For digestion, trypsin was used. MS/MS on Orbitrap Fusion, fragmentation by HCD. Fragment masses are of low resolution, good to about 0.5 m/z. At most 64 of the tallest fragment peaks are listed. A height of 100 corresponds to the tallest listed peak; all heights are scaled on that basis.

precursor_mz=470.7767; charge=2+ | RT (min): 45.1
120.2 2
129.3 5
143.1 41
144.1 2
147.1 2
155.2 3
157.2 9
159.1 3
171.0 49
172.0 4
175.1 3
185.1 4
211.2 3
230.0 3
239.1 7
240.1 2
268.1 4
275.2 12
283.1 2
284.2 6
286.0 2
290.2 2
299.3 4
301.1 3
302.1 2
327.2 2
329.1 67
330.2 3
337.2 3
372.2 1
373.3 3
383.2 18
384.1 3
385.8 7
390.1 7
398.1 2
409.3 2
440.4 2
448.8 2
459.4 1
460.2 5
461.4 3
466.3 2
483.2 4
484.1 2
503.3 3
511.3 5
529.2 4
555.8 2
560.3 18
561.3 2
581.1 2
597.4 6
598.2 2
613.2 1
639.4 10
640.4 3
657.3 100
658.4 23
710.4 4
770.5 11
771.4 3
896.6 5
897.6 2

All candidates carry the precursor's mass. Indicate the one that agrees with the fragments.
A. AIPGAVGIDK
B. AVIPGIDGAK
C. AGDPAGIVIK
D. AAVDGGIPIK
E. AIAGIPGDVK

Option B.

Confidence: high, 99%
Annotated peaks: {"147.1": "y1 +K", "275.2": "y3 +GA", "390.1": "y4 +D", "503.3": "y5 +I", "560.3": "y6 +G", "657.3": "y7 +P", "329.1": "y7++", "770.5": "y8 +I", "385.8": "y8++", "171.0": "b2 +AV", "284.2": "b3 +I", "639.4": "y7-H2O", "143.1": "a2", "561.3": "y6 13C", "658.4": "y7 13C", "771.4": "y8 13C"}